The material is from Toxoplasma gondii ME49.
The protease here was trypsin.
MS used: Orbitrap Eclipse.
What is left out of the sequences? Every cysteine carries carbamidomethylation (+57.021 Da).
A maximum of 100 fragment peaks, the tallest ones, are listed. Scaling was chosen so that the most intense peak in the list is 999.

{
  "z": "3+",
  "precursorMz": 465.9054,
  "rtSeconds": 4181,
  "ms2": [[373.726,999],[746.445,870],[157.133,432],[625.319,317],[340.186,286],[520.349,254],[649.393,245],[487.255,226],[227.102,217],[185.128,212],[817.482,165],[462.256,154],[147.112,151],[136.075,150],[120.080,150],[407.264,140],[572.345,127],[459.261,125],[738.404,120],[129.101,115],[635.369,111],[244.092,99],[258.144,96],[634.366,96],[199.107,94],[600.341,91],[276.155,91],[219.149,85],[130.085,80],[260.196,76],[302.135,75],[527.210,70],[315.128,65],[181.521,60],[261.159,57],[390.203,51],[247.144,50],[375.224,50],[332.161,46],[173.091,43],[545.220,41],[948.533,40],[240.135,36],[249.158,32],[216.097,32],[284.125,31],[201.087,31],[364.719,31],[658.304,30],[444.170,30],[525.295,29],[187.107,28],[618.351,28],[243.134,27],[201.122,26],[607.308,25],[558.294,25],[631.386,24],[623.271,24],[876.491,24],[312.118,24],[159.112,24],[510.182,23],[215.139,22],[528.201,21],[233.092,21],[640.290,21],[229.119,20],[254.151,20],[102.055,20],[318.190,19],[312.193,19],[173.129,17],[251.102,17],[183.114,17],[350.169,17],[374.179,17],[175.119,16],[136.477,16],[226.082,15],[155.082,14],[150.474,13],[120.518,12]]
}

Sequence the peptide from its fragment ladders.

Since the precursor at m/z 465.9054 has charge 3+, its neutral mass is 1394.694 Da.

Stepping through the y ions from the C-terminus, beginning from water plus a proton (19.018):
y1 147.112: +128.094 = K
y2 276.155: +129.043 = E
y3 375.224: +99.069 = V
y4 462.256: +87.032 = S
y5 625.319: +163.063 = Y
y6 738.404: +113.085 = L/I
Going from the last y ion to the whole peptide (MH+): 657.30 = a gap (residues unknown)

b ions in order from the N-terminus, measured from a proton (1.007):
b2 244.092: +243.085 = possibly D + Q, or E + N, or G + W
b3 315.128: +71.036 = A
b4 444.170: +129.042 = E
b5 545.220: +101.050 = T
b6 658.304: +113.084 = L/I

So far the sequence reads [243.085 Da]AETLLYSVEK, with masses in place of the unread parts. Any L could be I.

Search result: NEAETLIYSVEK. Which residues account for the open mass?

243.085 Da is NE, whose residues add up to 243.086.
Total: 1394.693 Da calculated, 1394.694 Da from the precursor.

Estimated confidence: 99%
Explained peaks:
ion	m/z
y5	625.319
y4	462.256
y1	147.112
Imm-Y	136.075
y6	738.404
y1-H2O	129.101
b2	244.092
y2-H2O	258.144
y2	276.155
y1-NH3	130.085
int AET	302.135
b5-H2O	527.210
b3	315.128
y3	375.224
int YSV-H2O	332.161
b5	545.220
a2	216.097
int AET-H2O	284.125
b6	658.304
b4	444.170
y5-H2O	607.308
b6-H2O	640.290
Imm-E	102.055
int YSV	350.169
b2-H2O	226.082